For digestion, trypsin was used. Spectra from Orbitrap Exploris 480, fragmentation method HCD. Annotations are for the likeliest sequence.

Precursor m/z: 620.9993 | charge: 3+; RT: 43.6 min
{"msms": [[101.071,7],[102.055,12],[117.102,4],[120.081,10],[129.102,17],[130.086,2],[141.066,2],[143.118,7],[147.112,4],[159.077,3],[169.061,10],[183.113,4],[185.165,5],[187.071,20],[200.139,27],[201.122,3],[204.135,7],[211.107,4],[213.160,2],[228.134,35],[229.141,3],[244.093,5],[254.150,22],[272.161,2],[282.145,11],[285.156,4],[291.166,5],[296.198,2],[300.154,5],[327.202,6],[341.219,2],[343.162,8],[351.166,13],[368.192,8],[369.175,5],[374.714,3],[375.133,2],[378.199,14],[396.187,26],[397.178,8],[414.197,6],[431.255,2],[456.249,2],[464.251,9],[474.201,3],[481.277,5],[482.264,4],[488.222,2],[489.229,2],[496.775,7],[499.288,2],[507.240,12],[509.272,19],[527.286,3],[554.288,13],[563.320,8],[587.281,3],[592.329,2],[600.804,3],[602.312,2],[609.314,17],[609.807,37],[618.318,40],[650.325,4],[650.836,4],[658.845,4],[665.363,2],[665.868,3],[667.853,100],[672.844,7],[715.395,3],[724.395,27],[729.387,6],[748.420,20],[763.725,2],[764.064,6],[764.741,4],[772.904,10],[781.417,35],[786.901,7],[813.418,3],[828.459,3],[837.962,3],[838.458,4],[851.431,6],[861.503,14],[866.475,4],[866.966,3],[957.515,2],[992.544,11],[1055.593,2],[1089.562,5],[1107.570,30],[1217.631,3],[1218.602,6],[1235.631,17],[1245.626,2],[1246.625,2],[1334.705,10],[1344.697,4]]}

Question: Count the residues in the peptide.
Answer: It contains 17 residues.

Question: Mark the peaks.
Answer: y1 at 147.112 | y2 at 204.135 | y3 at 291.166 | y4 at 378.199 | y5 at 507.240 | y7 at 748.420 | y7^2+ at 374.714 | y8 at 861.503 | y8^2+ at 431.255 | y9 at 992.544 | y9^2+ at 496.775 | y10 at 1107.570 | y10^2+ at 554.288 | y11 at 1235.631 | y11^2+ at 618.318 | y12 at 1334.705 | y12^2+ at 667.853 | y13^2+ at 724.395 | y14^2+ at 781.417 | y15^2+ at 837.962 | y16^2+ at 866.475 | b2 at 187.071 | b3 at 300.154 | b4 at 414.197 | b5 at 527.286 | y1-H2O at 129.102 | y1-NH3 at 130.086 | y5-H2O at 489.229 | y6-H2O at 602.312 | y10-H2O at 1089.562 | y11-NH3 at 1218.602 | y11-NH3^2+ at 609.807 | y12-H2O^2+ at 658.845 | y13-H2O^2+ at 715.395 | y14-NH3^2+ at 772.904 | b2-H2O at 169.061 | b3-H2O at 282.145 | b4-H2O at 396.187 | b5-H2O at 509.272 | b8-H2O at 851.431 | a1 at 102.055 | a2 at 159.077 | a3 at 272.161 | a5 at 499.288 | internal-IV-CO at 185.165 | internal-IN-CO at 200.139 | internal-IV at 213.160 | internal-IN at 228.134 | internal-QD at 244.093 | internal-GIN at 285.156 | internal-NIV at 327.202 | internal-INI at 341.219 | internal-VQD at 343.162 | internal-QDM at 375.133 | internal-IVQD at 456.249 | internal-VQDM at 474.201 | immonium Q at 101.071 | y15^2+ 13C at 838.458

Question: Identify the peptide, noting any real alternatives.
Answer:
* EGINIVQDMLKLESSGK, probability 99%

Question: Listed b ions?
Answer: b2, b3, b4 and b5.

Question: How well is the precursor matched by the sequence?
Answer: Theory gives m/z 620.9960; the error is then +5.3 ppm.

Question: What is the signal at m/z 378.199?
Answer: That peak, m/z 378.199, is y4: the last 4 residues (SSGK), charge 1+.